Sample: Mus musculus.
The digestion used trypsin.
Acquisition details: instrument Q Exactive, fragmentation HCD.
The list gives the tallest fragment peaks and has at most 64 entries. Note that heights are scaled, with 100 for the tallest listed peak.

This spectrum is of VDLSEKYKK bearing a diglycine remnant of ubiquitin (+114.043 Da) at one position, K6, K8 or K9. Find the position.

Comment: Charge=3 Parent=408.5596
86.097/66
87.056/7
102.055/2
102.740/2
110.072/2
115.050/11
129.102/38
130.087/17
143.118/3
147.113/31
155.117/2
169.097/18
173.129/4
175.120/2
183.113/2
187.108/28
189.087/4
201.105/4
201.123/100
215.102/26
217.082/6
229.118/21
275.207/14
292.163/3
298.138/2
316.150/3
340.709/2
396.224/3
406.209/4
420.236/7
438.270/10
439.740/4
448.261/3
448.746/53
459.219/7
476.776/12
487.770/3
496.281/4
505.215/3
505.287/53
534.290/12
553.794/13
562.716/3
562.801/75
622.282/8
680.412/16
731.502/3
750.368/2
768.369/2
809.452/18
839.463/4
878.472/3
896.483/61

Ion evidence (y2 at 275.207 and y3 at 438.270) fits K6, not K8. The evidence from y1 at 147.113, y2 at 275.207 and y3 at 438.270 fits K6 and not K9. The modified residue is K6: VDLSEK[GG]YKK.

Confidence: 0.99
Fragment matches:
int LS 201.123
y8++ 562.801
L/I immonium 86.097
y6 896.483
y7++ 505.287
y6++ 448.746
y1-H2O 129.102
y1 147.113
a2 187.108
b2 215.102
int DL 229.118
y5 809.452
y1-NH3 130.087
y4 680.412
y2 275.207
y8-H2O++ 553.794
y3 438.270
int SEK[GG]Y 622.282
int SEK[GG] 459.219
int SE 217.082
int LS-CO 173.129
int K[GG]Y 406.209
y6-H2O++ 439.740
y7-H2O++ 496.281
int SE-CO 189.087
int YK 292.163
y5-H2O++ 396.224
int DLS 316.150
y6-H2O 878.472
int DLS-H2O 298.138
E immonium 102.055
int LS-H2O 183.113
y4++ 340.709